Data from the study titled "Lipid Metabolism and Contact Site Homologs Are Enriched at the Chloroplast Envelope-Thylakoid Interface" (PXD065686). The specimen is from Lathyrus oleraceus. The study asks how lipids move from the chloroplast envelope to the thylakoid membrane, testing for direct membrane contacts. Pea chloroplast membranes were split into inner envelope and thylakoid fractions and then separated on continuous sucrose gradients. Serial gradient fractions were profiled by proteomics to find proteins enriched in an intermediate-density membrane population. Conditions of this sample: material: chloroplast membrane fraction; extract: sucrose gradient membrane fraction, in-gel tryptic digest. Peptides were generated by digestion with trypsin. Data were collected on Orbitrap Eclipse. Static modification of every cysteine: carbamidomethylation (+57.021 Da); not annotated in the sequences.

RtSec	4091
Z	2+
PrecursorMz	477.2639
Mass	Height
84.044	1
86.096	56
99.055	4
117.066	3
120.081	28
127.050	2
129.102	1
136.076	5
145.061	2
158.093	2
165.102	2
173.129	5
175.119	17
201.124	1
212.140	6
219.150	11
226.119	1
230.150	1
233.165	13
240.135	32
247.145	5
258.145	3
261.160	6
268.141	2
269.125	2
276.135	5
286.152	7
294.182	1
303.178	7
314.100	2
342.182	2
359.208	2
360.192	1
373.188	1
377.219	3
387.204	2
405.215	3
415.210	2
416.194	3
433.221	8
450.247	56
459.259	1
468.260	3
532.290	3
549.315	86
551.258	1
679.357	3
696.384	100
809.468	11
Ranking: {"GSLFVFQR": 0.99}
Mass error: +0.2 ppm
Backbone bonds with an ion: 6 of 7
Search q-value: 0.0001
Neutral mass: 952.513 Da
Order taken from the database: G1-S2
Assigned peaks: Q-NH3 immonium (84.044) | L/I immonium (86.096) | a_2 (117.066) | F immonium (120.081) | b_2-H2O (127.050) | b_2 (145.061) | y_1-NH3 (158.093) | internal-SL-CO (173.129) | y_1 (175.119) | internal-SL (201.124) | internal-FV-CO (219.150) | a_3 (230.150) | internal-LF-CO (233.165) | b_3-H2O (240.135) | internal-FV (247.145) | b_3 (258.145) | internal-LF (261.160) | internal-FQ (276.135) | y_2-NH3 (286.152) | y_2 (303.178) | a_4 (377.219) | b_4-H2O (387.204) | b_4 (405.215) | y_3-NH3 (433.221) | y_3 (450.247) | precursor-H2O^2 (468.260) | y_4-NH3 (532.290) | y_4 (549.315) | y_5-NH3 (679.357) | y_5 (696.384) | y_6 (809.468)